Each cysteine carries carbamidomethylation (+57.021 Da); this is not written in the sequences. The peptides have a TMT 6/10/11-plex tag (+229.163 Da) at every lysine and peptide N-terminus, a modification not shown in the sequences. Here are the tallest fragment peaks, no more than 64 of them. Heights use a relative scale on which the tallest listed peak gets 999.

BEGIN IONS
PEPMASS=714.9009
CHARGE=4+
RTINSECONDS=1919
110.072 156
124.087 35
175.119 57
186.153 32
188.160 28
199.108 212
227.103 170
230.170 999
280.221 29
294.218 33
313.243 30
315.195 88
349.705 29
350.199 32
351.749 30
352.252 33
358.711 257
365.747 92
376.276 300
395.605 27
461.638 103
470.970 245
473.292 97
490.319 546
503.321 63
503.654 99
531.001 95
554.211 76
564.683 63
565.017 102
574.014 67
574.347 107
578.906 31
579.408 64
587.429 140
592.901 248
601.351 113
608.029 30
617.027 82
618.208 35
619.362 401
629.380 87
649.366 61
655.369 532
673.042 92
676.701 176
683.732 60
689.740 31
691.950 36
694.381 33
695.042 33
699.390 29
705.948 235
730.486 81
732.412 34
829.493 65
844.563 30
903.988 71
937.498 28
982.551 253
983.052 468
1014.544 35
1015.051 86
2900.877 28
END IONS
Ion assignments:
ion	m/z
y1	376.28
y2	490.32
y3	619.36
y4²⁺	358.71
y5	829.49
b1	587.43
b1²⁺	294.22
b2	730.49
b2²⁺	365.75
b4²⁺	592.90
b4³⁺	395.61
b6²⁺	705.95
b6³⁺	470.97
b7³⁺	503.32
b11²⁺	1014.54
b11³⁺	676.70
y2-NH3	473.29
y3-H2O	601.35
y4-NH3	699.39
y4-H2O²⁺	349.71
y4-NH3²⁺	350.20
int PE-CO	199.11
int PE	227.10
int PM(+15.99)EED	618.21
cleaved tag	230.17
b7³⁺ iso1	503.65
Ranking:
  KE(+14.02)PKPEPM(+15.99)EEDLPENK (confidence 80%)
  KE(+14.02)PKPEP(+15.99)MEEDLPENK (confidence 10%)
The fragments leave the site open.
From protein: Stress-induced-phosphoprotein 1 (Stip1, Q60864)
Location: 207-222
Precursor neutral mass: 2855.574 Da

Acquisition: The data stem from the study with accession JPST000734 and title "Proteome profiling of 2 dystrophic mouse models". Sampled organism(s): Mus musculus. Muscle cryosections lysed in SDS, filter-aided digestion with trypsin, TMT10plex labelling, IPG-IEF pH 3.7-4.9 peptide fractionation; nanoLC C18 with DMSO/formic acid gradient, Q Exactive data-dependent top-5 HCD. Recorded for this sample: strain: C57BL/6 background; material: tibialis anterior muscle; health: mixed: healthy and Duchenne muscular dystrophy models; multiplexed genotypes: wild type, mdx, mdx52 (3 mice each); fraction: IEF fraction 71. Digestion enzyme: trypsin. Instrument: Q Exactive, HCD.